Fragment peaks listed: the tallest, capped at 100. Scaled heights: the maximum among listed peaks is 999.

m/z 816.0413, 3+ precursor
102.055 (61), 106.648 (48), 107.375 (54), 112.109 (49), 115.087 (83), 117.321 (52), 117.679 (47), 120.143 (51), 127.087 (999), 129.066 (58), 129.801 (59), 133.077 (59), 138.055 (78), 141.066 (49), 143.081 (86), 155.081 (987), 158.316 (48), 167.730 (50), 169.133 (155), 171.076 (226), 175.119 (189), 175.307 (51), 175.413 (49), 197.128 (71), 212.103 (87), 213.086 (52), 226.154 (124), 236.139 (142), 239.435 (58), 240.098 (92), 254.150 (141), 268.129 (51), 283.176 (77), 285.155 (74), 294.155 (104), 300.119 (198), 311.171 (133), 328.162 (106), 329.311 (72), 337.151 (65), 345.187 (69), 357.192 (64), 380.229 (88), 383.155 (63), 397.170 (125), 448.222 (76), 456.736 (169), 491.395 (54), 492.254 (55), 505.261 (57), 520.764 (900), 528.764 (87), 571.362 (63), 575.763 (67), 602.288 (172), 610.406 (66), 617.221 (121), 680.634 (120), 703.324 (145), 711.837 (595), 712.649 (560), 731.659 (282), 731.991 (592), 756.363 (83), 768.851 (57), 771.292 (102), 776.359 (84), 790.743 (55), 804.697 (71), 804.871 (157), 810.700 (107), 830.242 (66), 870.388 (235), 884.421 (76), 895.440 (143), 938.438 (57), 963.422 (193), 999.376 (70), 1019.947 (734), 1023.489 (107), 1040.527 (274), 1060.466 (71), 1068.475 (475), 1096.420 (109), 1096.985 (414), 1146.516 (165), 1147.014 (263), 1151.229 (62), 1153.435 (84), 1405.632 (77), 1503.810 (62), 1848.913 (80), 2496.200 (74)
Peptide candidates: {"GPVGPP(+15.99)GEMGEP(+15.99)GPDGAPGRP(+15.99)GSP(+15.99)GR": "70%"}
Peak labels: 175.119 y1, 345.187 y3, 602.288 y6, 456.736 y9++, 492.254 y10++, 1040.527 y11, 520.764 y11++, 711.837 y15++, 776.359 y16++, 804.871 y17++, 870.388 y18++, 963.422 y20++, 1019.947 y21++, 1068.475 y22++, 1096.985 y23++, 731.659 y23+++, 1146.516 y24++, 155.081 b2, 254.150 b3, 311.171 b4, 328.162 y3-NH3, 895.440 y9-NH3, 448.222 y9-NH3++, 1023.489 y11-NH3, 1405.632 y15-NH3, 703.324 y15-NH3++, 236.139 b3-H2O, 127.087 a2, 226.154 a3, 283.176 a4, 129.066 int. GA, 143.081 int. P(+15.99)G-CO, 169.133 int. PV-CO, 171.076 int. P(+15.99)G, 197.128 int. PV, 213.086 int. PD, 268.129 int. GPP(+15.99), 300.119 int. P(+15.99)GE, 383.155 int. P(+15.99)GPD, 397.170 int. PP(+15.99)GE, 617.221 int. P(+15.99)GEMGE, 102.055 imm E, 731.991 y23+++ iso1, 1147.014 y24++ iso1

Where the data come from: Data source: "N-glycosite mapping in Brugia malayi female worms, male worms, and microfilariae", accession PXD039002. In terms of species, the sample is from Brugia malayi. Worm lysis in SDS/DTT, FASP trypsin digestion, optional Fbs1-GYR N-glycopeptide enrichment, PNGase F deglycosylation in 18O water; nanoLC C18 (Aurora 25 cm) 180 min gradient, Q Exactive, top-10 stepped-energy HCD, technical triplicates. For digestion, trypsin was used. The spectra were recorded on Q Exactive.